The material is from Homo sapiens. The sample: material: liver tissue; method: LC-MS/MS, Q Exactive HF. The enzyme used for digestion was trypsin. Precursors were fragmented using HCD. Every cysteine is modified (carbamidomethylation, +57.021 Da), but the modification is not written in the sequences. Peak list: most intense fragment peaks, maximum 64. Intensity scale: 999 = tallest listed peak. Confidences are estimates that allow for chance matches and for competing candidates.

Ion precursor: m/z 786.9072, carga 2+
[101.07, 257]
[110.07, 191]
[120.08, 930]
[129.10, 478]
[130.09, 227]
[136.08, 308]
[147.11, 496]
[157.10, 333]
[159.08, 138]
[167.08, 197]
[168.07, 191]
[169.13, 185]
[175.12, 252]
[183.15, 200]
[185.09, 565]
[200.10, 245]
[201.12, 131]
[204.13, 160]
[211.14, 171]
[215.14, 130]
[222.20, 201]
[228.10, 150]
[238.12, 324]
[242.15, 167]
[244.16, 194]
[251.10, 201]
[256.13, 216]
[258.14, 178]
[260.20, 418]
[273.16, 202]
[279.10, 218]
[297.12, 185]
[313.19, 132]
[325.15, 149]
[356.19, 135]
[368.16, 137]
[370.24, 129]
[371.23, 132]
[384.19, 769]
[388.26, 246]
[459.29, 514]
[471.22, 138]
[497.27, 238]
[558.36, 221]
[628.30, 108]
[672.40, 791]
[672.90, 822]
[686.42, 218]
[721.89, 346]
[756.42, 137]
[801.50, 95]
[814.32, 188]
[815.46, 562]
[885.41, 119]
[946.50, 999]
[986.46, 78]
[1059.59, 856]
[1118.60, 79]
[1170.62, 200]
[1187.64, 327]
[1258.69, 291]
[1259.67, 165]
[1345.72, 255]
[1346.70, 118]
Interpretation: (carb)-SPSAQLMEQVAQLK [near certain]
Modified residues: carbamylation on the N-terminus
Molecular formula: C66H113N19O23S
Calculated monoisotopic mass: 1571.7977 Da
Explained intensity: 53%
Bonds covered: 13 of 13
Source protein: Dynactin subunit 1 (DCTN1, Q14203)
Organism: Homo sapiens
Fragment ions: y8 at 946.50, y9 at 1059.59, internal PSAQ at 384.19, y7 at 815.46, y4 at 459.29, y1 at 147.11, y1-H2O at 129.10, y2 at 260.20, y13(2+) at 721.89, y10 at 1187.64, internal PSA-H2O at 238.12, y11 at 1258.69, imm Q at 101.07, y12 at 1345.72, y3 at 388.26, a2 at 200.10, internal PSAQL at 497.27, y1-NH3 at 130.09, y5 at 558.36, y6 at 686.42, internal PSA at 256.13, y10-NH3 at 1170.62, b3-H2O at 297.12, b2 at 228.10, b4-H2O at 368.16, y3-NH3 at 371.23, internal AQL at 313.19, y3-H2O at 370.24